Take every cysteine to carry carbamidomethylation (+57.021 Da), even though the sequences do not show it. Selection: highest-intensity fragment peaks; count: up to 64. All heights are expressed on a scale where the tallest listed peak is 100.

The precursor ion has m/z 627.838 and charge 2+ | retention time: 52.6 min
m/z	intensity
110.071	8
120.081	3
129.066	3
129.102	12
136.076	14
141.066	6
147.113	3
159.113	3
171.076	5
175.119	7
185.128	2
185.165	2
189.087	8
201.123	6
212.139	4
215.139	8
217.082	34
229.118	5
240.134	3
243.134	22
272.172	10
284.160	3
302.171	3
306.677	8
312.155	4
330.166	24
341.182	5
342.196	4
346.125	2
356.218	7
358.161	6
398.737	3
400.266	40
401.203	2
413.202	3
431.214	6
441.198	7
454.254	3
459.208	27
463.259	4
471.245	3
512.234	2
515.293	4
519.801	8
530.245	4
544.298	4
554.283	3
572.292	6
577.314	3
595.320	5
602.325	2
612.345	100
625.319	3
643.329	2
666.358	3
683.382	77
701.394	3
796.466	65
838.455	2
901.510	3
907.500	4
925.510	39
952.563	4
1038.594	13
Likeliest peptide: TDLELAPDKPR
Conf.: very high
PTMs: none
Formula: C54H91N15O19
Matched intensity: 86%
Bonds covered: 10 of 10
Cleavage: one end was not made by the enzyme
Order not fixed by the main ion series: none
Identified fragments:
y1+	175.119
int LA	185.128
a2+	189.087
int DL-CO	201.123
int LE-CO	215.139
b2+	217.082
int DL	229.118
int LE	243.134
y2+	272.172
a3+	302.171
y5++	306.677
b3-H2O+	312.155
b3+	330.166
int PDK	341.182
y6++	342.196
int LEL	356.218
int DLE	358.161
y7++	398.737
y3+	400.266
a4+	431.214
b4-H2O+	441.198
y8-H2O++	454.254
b4+	459.208
y8++	463.259
int DLEL	471.245
y4+	515.293
y9++	519.801
a5+	544.298
b5-H2O+	554.283
b5+	572.292
y10++	577.314
y5-NH3+	595.320
y5+	612.345
b6-H2O+	625.319
b6+	643.329
y6-NH3+	666.358
y6+	683.382
y7+	796.466
y8-H2O+	907.500
y8+	925.510
y9+	1038.594

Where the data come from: The digesting enzyme was trypsin. Precursors were fragmented using HCD; instrument: Orbitrap Exploris 480.